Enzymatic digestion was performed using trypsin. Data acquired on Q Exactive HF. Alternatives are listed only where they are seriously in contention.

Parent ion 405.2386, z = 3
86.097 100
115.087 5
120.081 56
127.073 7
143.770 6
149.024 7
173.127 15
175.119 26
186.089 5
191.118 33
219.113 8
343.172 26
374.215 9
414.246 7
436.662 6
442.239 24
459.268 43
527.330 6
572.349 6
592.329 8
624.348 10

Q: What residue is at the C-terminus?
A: Arginine, symbol R.

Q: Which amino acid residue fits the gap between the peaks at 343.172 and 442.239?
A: The interval measures 99.067 and matches valine (V), residue mass 99.068.

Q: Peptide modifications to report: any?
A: No, there is none to report.

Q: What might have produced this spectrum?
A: ARDVLSLGQVR (99%)

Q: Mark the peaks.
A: {"86.097": "imm L/I", "175.119": "y_1", "186.089": "int(GQ)", "343.172": "b_3", "414.246": "a_4", "442.239": "b_4", "459.268": "y_4", "572.349": "y_5", "624.348": "b_6-H2O"}